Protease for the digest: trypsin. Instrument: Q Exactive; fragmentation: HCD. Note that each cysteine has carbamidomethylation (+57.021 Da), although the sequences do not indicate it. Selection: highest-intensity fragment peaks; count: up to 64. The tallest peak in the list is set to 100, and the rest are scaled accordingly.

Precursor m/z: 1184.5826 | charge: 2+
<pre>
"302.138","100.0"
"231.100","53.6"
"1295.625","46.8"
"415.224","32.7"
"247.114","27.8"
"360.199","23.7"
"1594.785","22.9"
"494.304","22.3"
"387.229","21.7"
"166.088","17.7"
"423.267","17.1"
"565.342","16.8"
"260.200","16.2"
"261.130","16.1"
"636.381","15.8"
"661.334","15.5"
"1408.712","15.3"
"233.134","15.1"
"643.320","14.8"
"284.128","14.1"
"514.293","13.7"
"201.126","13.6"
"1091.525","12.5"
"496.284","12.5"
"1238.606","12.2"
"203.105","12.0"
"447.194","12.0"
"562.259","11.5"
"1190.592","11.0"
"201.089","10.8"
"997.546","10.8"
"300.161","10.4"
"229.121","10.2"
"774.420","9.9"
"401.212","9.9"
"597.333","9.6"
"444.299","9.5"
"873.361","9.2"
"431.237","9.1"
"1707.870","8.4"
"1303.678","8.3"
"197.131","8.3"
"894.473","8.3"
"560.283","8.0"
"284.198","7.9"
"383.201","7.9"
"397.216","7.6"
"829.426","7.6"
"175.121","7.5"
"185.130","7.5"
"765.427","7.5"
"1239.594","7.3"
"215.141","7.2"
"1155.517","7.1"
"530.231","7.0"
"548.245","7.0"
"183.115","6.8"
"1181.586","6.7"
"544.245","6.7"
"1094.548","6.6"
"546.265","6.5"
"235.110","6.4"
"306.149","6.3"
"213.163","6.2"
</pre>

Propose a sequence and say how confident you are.
TEAIVM(+15.99)IGEIGGSAEEEAAAYIK, probability 99%

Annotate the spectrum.
185.13 int. AI, 201.09 int. EA, 203.11 a2, 213.16 int. IV, 231.10 b2, 233.13 int. M(+15.99)I-CO, 235.11 int. AY, 247.11 int. VM(+15.99), 260.20 y2, 261.13 int. M(+15.99)I, 284.13 b3-H2O, 284.20 int. AIV, 300.16 int. IGE, 302.14 b3, 306.15 int. AAY, 360.20 int. IVM(+15.99), 387.23 a4, 397.22 b4-H2O, 415.22 b4, 423.27 y3, 431.24 int. AIVM(+15.99), 447.19 int. M(+15.99)IGE, 494.30 y4, 496.28 b5-H2O, 514.29 b5, 565.34 y5, 597.33 b6-CH4SO, 636.38 y6, 643.32 b6-H2O, 661.33 b6, 765.43 y7, 774.42 b7, 894.47 y8, 1094.55 y10, 1181.59 y11, 1238.61 y12, 1295.63 y13, 1408.71 y14, 1594.79 y16, 1707.87 y17

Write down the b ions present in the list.
b2, b3, b4, b5, b6 and b7.

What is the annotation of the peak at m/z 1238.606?
At m/z 1238.606 the ion is y12, which denotes the last 12 residues (GSAEEEAAAYIK), charge 1+.

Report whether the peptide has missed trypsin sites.
Missed sites: 0.